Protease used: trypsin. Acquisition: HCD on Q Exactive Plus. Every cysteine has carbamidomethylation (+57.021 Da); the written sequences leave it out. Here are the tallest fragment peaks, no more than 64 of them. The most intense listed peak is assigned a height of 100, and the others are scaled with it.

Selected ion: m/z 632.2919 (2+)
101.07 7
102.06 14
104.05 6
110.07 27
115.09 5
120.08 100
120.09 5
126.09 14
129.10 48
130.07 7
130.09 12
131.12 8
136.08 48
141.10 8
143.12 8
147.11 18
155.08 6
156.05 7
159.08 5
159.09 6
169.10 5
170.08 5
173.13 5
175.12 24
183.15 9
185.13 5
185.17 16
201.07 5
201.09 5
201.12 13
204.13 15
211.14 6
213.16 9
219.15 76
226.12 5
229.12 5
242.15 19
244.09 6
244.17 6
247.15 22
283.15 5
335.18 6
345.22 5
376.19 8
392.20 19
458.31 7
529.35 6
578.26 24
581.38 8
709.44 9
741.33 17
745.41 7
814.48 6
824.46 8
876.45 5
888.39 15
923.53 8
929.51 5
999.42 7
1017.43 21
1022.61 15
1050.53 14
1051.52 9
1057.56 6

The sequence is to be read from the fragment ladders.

At charge 2+, a precursor m/z of 632.2919 gives a neutral mass of 1262.569 Da.

From a start of water plus a proton (19.018), the y ions read from the C-terminal end:
y1 147.11: +128.09 = K
y2 204.13: +57.02 = G
y3 335.18: +131.05 = M
y4 392.20: +57.02 = G
y? 578.26: +186.06 = a gap that fits W, or A + D, or E + G (order open)
y? 741.33: +163.07 = Y
y? 888.39: +147.06 = F
y? 1017.43: +129.04 = E
Intact peptide (MH+) less the final y ion: 246.15 = a gap that fits F + V (order open)

The b-ion series, read from the N-terminus, with a start of 1.007 (one proton):
b2 247.15: +246.14 = a gap that fits F + V (order open)
b3 376.19: +129.04 = E

From these steps alone: <246.14>EFY<186.06>GMGK.

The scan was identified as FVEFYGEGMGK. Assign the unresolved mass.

- FV: calculated 246.137, observed 246.14
- GE: calculated 186.064, observed 186.06
Total: 1262.564 Da calculated, 1262.569 Da from the precursor.

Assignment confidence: 99%
Annotation: 102.06 -> E immonium; 104.05 -> M immonium; 120.08 -> F immonium; 129.10 -> y1-H2O; 130.09 -> y1-NH3; 136.08 -> Y immonium; 147.11 -> y1; 201.12 -> internal-VE-CO; 204.13 -> y2; 219.15 -> a2; 229.12 -> internal-VE; 244.09 -> internal-GEG; 247.15 -> b2; 335.18 -> y3; 376.19 -> b3; 392.20 -> y4; 578.26 -> y6; 741.33 -> y7; 888.39 -> y8; 999.42 -> y9-H2O; 1017.43 -> y9